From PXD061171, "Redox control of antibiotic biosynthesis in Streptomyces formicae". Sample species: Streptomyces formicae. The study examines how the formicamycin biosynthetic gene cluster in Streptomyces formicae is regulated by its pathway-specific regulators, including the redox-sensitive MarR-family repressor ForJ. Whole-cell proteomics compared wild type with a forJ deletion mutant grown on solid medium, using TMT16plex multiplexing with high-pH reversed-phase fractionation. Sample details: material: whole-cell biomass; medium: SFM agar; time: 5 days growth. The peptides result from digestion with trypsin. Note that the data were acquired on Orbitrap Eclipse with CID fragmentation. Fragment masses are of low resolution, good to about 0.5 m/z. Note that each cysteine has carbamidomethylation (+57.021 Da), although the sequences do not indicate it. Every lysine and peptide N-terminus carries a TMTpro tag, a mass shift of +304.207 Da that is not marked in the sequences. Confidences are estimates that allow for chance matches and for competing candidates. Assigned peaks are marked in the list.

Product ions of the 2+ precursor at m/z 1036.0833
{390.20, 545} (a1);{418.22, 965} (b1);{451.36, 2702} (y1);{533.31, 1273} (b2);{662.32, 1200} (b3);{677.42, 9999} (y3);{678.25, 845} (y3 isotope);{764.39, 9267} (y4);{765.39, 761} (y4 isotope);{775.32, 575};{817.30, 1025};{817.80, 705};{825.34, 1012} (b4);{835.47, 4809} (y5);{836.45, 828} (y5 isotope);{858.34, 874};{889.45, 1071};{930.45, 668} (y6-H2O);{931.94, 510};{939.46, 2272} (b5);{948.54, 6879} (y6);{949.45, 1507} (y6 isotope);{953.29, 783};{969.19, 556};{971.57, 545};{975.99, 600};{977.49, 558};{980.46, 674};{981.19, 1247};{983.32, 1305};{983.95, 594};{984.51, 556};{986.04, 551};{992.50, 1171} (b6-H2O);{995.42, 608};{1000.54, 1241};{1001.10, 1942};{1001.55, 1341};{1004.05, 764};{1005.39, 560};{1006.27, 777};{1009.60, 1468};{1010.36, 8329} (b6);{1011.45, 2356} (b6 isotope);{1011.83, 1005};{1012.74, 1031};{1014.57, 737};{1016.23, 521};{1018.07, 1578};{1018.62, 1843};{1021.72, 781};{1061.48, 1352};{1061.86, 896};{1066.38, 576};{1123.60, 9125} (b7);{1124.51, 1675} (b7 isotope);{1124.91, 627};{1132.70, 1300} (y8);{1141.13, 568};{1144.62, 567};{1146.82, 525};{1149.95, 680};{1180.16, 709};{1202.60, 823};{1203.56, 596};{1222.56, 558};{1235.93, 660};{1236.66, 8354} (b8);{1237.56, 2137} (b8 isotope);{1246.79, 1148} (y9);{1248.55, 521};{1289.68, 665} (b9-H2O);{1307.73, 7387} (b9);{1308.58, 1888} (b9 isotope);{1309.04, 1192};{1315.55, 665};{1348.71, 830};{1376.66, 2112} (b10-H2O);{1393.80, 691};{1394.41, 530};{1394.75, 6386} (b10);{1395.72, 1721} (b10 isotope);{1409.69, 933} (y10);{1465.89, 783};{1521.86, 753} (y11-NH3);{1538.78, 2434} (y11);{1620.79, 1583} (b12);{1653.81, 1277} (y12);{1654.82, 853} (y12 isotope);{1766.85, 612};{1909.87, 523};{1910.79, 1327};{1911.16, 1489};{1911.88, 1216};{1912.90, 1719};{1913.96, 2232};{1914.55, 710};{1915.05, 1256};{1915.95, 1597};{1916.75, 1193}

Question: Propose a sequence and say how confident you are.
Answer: IDEYNAILASPEK (confident)

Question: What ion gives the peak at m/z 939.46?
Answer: That's b5 at m/z 939.46, in other words the first 5 residues (IDEYN), charge 1+.